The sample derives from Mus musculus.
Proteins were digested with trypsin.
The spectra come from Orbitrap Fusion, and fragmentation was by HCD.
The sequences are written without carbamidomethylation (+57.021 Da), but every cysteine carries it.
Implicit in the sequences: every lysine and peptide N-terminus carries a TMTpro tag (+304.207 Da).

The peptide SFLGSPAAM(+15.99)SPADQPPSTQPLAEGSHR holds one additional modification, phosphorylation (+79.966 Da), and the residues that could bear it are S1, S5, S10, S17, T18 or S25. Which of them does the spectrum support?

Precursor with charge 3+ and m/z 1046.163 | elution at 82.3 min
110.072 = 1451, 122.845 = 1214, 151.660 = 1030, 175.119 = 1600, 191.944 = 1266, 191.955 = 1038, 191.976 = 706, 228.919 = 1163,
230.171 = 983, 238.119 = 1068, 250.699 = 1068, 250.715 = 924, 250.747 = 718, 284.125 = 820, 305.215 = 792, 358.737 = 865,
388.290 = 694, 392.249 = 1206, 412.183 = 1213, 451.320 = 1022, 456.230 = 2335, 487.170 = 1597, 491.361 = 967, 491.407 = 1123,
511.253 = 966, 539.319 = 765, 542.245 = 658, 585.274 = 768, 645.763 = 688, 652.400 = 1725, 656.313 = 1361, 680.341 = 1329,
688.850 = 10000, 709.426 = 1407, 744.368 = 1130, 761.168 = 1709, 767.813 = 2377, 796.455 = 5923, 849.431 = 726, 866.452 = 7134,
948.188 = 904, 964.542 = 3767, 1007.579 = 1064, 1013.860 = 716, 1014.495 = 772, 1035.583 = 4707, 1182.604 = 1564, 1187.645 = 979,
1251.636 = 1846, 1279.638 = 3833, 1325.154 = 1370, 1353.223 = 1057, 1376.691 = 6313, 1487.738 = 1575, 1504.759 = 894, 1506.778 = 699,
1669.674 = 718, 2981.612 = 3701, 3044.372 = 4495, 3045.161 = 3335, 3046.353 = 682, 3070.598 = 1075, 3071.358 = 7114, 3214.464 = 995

The modification is on S10: SFLGSPAAM(+15.99)S(+79.97)PADQPPSTQPLAEGSHR. The assignment to S10 agrees with b5+ at 796.455, b7+ at 964.542 and b8+ at 1035.583, while the assignment to S5 does not. The site that agrees with y13++ at 688.850, y12+ at 1279.638 and y13+ at 1376.691 is S10 and not S17. Compatible with y13++ at 688.850, y12+ at 1279.638 and y13+ at 1376.691: S10. Not compatible: T18.

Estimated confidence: 99%
Fragment annotation:
175.119	y1+
456.230	y4+
585.274	y5+
656.313	y6+
866.452	y8+
1279.638	y12+
1376.691	y13+
688.850	y13++
1504.759	y14+
392.249	b1+
539.319	b2+
652.400	b3+
709.426	b4+
796.455	b5+
964.542	b7+
1035.583	b8+
1182.604	b9+
849.431	y8-NH3+
680.341	y13-NH3++
1487.738	y14-NH3+
744.368	y14-NH3++
1251.636	b10-H3PO4+
284.125	int. PAD
412.183	int. PADQ
511.253	int. PPSTQ
110.072	imm(H)
305.215	whole tag